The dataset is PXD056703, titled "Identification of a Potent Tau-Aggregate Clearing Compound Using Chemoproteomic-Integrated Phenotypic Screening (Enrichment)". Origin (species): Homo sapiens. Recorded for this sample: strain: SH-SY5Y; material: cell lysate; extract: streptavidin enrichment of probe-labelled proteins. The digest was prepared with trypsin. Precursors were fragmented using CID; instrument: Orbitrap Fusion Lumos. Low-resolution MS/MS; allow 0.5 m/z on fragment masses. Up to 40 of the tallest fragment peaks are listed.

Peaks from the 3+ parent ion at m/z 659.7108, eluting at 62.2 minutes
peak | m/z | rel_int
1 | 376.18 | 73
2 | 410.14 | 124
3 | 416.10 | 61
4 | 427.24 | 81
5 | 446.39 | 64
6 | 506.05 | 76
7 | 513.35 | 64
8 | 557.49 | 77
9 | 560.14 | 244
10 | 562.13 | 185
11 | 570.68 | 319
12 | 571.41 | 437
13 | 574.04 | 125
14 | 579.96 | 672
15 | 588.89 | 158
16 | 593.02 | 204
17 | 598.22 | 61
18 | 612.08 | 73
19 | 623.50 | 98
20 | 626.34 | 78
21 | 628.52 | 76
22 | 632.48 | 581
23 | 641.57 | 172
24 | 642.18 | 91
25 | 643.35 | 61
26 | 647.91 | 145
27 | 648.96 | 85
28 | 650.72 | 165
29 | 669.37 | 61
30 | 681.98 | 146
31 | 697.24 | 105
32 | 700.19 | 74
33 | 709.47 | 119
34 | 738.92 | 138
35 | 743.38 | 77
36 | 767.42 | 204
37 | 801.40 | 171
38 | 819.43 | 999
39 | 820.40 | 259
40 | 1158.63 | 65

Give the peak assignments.
y1 +K[+229.1629] = 376.18 | y6 = 819.43 | y7(2+) +K[+229.1629] = 588.89 | y8(2+) +S = 632.48 | y9(2+) +V = 681.98 | y10(2+) +N = 738.92 | y11(2+) +G = 767.42 | y12(3+) +W = 574.04 | y13(3+) +G = 593.02 | b9 = 1158.63 | b9(2+) = 579.96 | b10(2+) +P = 628.52 | y8-H2O(2+) = 623.50 | b6-NH3 = 598.22 | b9-H2O(2+) = 570.68 | b8 or b14(2+) = 801.40 | y6 iso1 = 820.40

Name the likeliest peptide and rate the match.
LSGWGNVSK[+229.1629]PSGTTK[+229.1629]
Confidence in the match: 99%
Next best: nothing close

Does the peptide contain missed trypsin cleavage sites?
Count: 0.

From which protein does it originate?
GRB10-interacting GYF protein 2 (GIGYF2, Q6Y7W6), residues 986 to 1000.